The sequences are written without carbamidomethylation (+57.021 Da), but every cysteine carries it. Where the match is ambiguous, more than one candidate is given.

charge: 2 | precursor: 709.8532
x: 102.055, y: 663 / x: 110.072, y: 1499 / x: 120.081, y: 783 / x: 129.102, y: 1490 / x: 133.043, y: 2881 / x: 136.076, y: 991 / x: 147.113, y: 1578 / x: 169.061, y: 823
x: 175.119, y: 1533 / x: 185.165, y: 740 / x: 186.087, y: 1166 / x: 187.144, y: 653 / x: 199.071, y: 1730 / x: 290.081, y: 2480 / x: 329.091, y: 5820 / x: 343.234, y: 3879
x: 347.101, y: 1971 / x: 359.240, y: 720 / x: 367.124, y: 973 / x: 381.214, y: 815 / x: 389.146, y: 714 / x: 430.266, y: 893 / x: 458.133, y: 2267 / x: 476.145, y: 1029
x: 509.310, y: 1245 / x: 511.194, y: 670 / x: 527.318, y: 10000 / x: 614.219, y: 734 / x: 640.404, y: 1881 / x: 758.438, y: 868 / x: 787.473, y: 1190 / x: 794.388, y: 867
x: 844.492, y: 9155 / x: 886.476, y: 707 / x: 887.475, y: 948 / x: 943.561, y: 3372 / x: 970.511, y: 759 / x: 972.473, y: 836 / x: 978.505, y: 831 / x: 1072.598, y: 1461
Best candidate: EGCEVGFIPSPVK
P(correct): 0.99
Mass error: +0.5 ppm
Bond coverage: 9 of 12
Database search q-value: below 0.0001
Organism: Mus musculus
Stretches of unproven order: E1-C3, P11-V12
Peak labels: {"a1+": 102.055, "immonium F": 120.081, "y1-H2O+": 129.102, "immonium C(cam)": 133.043, "y1+": 147.113, "b2-H2O+": 169.061, "internal CE": 290.081, "b3-H2O+": 329.091, "y3+": 343.234, "b3+": 347.101, "internal PSPV": 381.214, "internal CEV": 389.146, "y4+": 430.266, "b4-H2O+": 458.133, "b4+": 476.145, "y5-H2O+": 509.310, "y5+": 527.318, "b6-H2O+": 614.219, "y6+": 640.404, "y7+": 787.473, "y8+": 844.492, "y9+": 943.561, "y10+": 1072.598}

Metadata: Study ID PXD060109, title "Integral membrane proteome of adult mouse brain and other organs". Sample from Mus musculus. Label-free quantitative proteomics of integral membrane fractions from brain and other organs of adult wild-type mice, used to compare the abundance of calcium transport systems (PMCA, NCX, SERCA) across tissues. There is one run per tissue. Sample details: genotype: wild type; material: skeletal muscle; extract: integral membrane fraction (carbonate-extracted); time: adult. Enzyme: trypsin.